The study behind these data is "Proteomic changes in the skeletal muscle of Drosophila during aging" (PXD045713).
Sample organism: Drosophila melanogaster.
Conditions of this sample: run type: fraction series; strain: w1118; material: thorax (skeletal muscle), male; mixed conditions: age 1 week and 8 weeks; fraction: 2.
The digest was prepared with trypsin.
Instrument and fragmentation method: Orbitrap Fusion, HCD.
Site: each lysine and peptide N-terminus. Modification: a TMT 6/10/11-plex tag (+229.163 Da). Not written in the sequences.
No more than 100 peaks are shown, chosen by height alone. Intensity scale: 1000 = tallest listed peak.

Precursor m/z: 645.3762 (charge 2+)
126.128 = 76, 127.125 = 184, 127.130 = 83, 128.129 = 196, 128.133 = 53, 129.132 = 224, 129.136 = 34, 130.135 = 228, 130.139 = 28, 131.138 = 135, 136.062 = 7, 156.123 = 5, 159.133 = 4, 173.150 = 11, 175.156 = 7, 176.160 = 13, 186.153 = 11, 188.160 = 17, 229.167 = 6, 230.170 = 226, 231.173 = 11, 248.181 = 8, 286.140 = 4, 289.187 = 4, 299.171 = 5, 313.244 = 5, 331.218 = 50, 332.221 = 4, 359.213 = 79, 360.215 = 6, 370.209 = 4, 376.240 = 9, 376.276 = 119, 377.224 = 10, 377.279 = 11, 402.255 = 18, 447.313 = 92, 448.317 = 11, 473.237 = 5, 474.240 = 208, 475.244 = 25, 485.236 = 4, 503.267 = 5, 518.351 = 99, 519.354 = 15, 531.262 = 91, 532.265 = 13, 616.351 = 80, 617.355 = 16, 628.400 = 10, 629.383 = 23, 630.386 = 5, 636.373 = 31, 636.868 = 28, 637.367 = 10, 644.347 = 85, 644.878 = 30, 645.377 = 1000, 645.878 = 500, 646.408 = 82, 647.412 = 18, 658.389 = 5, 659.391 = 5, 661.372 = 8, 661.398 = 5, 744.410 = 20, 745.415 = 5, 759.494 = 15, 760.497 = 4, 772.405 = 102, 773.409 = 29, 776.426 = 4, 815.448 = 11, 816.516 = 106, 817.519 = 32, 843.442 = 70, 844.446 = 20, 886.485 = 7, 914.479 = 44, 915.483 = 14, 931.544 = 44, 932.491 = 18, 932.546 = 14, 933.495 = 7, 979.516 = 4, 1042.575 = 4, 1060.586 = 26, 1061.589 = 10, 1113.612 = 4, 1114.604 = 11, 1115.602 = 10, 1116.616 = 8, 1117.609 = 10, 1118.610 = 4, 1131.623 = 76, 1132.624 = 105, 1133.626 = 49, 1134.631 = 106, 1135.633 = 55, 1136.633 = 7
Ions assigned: 126.128 is tag reporter, 127.125 is tag reporter, 127.130 is tag reporter, 128.129 is tag reporter, 128.133 is tag reporter, 129.132 is tag reporter, 129.136 is tag reporter, 130.135 is tag reporter, 130.139 is tag reporter, 131.138 is tag reporter, 230.170 is tag ion, 231.173 is tag ion 13C, 286.140 is int DGI, 299.171 is int GIQ, 331.218 is a1, 332.221 is a1 13C, 359.213 is b1, 360.215 is b1 13C, 370.209 is int GIQA, 376.276 is y1, 377.279 is y1 13C, 447.313 is y2, 448.317 is y2 13C, 474.240 is b2, 475.244 is b2 13C, 503.267 is a3, 518.351 is y3, 519.354 is y3 13C, 531.262 is b3, 532.265 is b3 13C, 628.400 is y4-H2O, 629.383 is y4-NH3, 630.386 is y4-NH3 13C, 636.373 is parent-H2O^2, 645.377 is parent^2, 645.878 is parent^2 13C, 744.410 is a5, 745.415 is a5 13C, 759.494 is y5, 760.497 is y5 13C, 772.405 is b5, 773.409 is b5 13C, 815.448 is a6, 816.516 is y6, 817.519 is y6 13C, 843.442 is b6, 844.446 is b6 13C, 886.485 is a7, 914.479 is b7, 915.483 is b7 13C, 931.544 is y7, 932.546 is y7 13C
Call: EDGIQAAK
Conf.: near certain, 98%
Backbone bonds with an ion: 6 of 7
Observed mass: 1288.738 Da
Stretches of unproven order: I4-Q5